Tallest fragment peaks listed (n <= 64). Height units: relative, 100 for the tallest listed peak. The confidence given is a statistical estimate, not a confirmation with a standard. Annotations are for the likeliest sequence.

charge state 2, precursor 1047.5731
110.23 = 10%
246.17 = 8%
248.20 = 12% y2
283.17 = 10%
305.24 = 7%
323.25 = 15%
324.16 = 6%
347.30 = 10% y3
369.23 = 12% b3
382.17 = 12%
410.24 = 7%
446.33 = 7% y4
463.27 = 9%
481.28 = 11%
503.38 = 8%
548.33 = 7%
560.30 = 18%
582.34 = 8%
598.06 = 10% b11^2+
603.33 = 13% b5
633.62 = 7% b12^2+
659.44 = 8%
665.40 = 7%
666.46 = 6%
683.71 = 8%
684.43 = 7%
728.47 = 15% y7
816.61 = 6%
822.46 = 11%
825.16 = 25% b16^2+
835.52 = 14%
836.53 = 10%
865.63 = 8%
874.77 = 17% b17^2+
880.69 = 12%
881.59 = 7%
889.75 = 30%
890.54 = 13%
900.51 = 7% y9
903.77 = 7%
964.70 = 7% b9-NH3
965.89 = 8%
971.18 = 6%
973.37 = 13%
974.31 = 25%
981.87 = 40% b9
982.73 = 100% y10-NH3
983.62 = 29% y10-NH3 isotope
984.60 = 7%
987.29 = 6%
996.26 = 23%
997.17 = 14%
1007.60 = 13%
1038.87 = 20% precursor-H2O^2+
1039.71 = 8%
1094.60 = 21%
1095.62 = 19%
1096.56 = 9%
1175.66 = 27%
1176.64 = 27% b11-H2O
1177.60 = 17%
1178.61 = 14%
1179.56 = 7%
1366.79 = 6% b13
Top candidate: RPDYAPPLANVATPNAVVTK [99%]
Modifications: none; Chemical formula: C94H152N26O28; Matched intensity: 41%; Cleavages seen: 9 of 19; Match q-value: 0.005; Precursor neutral mass: 2093.132 Da; Order not fixed by the main ion series: R1-D3, Y4-A5, P6-A9, N10-V11, P14-A16, T19-K20

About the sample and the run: Digestion enzyme: trypsin. Instrument and fragmentation method: Orbitrap Fusion, HCD. MS2 resolution: low (0.5 m/z tolerance).